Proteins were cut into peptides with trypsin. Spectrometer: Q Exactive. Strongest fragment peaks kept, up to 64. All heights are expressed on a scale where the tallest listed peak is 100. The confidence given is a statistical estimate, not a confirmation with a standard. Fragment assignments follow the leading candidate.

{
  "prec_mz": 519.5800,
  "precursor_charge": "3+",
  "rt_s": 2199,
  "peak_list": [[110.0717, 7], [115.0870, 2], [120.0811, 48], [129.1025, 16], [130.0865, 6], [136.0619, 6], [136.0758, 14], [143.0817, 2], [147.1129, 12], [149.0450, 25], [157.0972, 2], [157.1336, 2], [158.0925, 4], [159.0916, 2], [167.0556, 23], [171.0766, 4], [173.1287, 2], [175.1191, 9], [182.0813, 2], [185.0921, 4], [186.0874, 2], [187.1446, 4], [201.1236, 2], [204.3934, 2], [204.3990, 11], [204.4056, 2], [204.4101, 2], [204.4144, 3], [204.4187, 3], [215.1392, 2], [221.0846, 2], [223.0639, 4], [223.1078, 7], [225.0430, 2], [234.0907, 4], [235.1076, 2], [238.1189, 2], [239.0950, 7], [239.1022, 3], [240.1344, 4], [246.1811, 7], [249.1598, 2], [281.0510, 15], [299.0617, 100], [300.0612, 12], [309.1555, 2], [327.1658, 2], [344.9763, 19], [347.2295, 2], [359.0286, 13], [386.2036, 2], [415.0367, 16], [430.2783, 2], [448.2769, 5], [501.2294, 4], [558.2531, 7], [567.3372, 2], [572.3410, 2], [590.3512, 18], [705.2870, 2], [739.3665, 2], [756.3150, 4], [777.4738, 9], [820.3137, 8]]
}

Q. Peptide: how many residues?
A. A total of 14 residues.

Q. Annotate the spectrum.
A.
120.0811  imm F
129.1025  y1-H2O
130.0865  y1-NH3
147.1129  y1
185.0921  b3-NH3++
240.1344  b2-H2O
246.1811  y2
347.2295  y3
386.2036  b3
448.2769  y4
501.2294  b4
558.2531  b5
572.3410  y6-H2O
590.3512  y6
705.2870  b6
756.3150  b7-CH4SO
820.3137  b7

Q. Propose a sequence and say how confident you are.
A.
  KEQDGM[+15.9949]DFAATTVK, near certain, 99%

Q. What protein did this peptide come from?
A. Oxygen-evolving enhancer protein 1, chloroplastic (PSBO, A0A1Q9C9R6, Symbiodinium microadriaticum), residues 171 to 184; it is shared, with other genes numbering 1.

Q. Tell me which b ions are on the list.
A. b3, b4, b5, b6 and b7.

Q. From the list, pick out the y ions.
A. y1, y2, y3, y4 and y6.